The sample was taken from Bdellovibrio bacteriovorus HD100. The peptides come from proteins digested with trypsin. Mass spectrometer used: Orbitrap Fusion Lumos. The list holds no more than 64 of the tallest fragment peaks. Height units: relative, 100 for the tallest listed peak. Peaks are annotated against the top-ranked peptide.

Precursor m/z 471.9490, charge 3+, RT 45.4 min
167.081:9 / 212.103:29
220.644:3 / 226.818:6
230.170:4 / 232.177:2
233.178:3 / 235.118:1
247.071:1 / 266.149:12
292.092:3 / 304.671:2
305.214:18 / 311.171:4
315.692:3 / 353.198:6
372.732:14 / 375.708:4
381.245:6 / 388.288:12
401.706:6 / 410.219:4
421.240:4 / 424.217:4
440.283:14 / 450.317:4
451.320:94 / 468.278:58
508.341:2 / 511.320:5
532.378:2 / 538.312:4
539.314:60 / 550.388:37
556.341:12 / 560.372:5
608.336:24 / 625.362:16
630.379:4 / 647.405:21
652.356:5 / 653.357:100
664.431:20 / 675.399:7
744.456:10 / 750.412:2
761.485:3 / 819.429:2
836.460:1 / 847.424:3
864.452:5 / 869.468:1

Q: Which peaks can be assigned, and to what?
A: int. NP at 212.103 | whole tag at 305.214 | int. PNV at 311.171 | y4-NH3++ at 372.732 | y4++ at 381.245 | a1+ at 440.283 | y1+ at 451.320 | b1+ at 468.278 | a2+ at 511.320 | y2-H2O+ at 532.378 | b2+ at 539.314 | y2+ at 550.388 | a3+ at 625.362 | y3-NH3+ at 647.405 | b3+ at 653.357 | y3+ at 664.431 | y4-NH3+ at 744.456 | b4+ at 750.412 | y4+ at 761.485 | a5+ at 836.460 | b5-NH3+ at 847.424 | b5+ at 864.452

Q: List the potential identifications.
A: {"(tmtpro)-YANPNVK(tmtpro)": "99%"}

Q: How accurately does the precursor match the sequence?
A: The calculated value is m/z 471.9497, and the resulting error is -1.5 ppm.